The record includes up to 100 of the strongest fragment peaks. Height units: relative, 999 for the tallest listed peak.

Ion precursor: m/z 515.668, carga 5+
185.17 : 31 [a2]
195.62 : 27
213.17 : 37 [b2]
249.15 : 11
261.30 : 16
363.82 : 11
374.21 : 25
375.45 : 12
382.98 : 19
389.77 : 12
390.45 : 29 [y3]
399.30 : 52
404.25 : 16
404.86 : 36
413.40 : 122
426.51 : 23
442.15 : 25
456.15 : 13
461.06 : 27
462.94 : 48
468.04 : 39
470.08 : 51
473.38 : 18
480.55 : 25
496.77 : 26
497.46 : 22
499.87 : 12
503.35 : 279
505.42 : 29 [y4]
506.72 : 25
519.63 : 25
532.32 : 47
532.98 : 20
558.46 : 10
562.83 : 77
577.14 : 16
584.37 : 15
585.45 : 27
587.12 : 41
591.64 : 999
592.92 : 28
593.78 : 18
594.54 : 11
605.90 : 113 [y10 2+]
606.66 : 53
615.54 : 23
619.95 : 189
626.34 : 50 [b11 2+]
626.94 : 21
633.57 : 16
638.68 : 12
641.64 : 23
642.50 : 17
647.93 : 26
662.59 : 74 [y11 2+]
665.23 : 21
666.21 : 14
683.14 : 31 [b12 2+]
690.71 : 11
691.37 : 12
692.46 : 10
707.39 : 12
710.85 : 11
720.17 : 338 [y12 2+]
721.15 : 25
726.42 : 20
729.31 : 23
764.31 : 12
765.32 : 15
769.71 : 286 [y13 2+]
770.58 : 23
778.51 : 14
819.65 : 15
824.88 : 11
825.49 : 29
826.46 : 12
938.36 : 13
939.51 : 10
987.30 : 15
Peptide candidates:
#1 VLDERPNNVVDIFEDVSKDSKR [confident]
Modifications: none
Calculated mass: 2573.3085 Da
Intensity explained: 25%
Bond coverage: 7 of 21
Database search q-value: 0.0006
Neutral mass: 2573.304 Da

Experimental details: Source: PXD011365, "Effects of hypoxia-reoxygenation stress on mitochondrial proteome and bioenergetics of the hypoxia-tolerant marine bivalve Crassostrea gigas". Taxon: Magallana gigas. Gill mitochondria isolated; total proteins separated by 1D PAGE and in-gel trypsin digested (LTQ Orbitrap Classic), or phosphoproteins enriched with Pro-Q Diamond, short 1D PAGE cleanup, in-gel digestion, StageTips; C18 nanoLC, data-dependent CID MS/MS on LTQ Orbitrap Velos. Sample details: material: gill mitochondria. The proteins underwent trypsin digestion. MS2 fragmentation method: CID. The fragment scans are low resolution (about ±0.5 m/z).